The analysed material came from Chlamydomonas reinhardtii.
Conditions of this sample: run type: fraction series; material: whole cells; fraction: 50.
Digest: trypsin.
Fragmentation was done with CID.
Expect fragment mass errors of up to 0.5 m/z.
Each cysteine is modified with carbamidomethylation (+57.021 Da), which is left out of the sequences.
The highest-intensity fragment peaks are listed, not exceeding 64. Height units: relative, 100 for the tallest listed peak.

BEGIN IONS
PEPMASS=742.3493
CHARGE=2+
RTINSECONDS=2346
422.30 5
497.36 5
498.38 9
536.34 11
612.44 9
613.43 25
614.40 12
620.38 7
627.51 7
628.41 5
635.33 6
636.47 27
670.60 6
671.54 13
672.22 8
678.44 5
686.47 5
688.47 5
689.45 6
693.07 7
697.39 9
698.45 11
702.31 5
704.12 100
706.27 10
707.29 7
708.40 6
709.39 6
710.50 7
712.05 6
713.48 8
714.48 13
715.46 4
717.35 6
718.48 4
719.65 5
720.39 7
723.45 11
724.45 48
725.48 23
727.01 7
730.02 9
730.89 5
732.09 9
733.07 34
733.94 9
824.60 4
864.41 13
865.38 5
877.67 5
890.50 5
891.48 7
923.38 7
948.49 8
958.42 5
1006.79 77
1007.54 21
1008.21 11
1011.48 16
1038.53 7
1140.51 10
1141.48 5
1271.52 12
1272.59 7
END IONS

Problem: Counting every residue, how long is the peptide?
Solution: A total of 13 residues.

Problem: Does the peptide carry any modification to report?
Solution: Affirmative: oxidation on M12.

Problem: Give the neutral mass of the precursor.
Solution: 1482.684 Da, obtained as 2 × (m/z − 1.00728).

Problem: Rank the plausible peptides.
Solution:
1) VIMEFNDVNGAM(+15.99)K (99%)

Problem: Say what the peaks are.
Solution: 422.30 y(4)+, 536.34 y(5)+, 620.38 b(5)+, 635.33 y(6)+, 636.47 y(11)++, 717.35 b(6)-NH3+, 733.07 parent-H2O++, 864.41 y(8)+, 865.38 y(8)+ 13C, 948.49 b(8)+, 1011.48 y(9)+, 1140.51 y(10)+, 1141.48 y(10)+ 13C, 1271.52 y(11)+, 1272.59 y(11)+ 13C

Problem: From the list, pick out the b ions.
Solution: b5 and b8.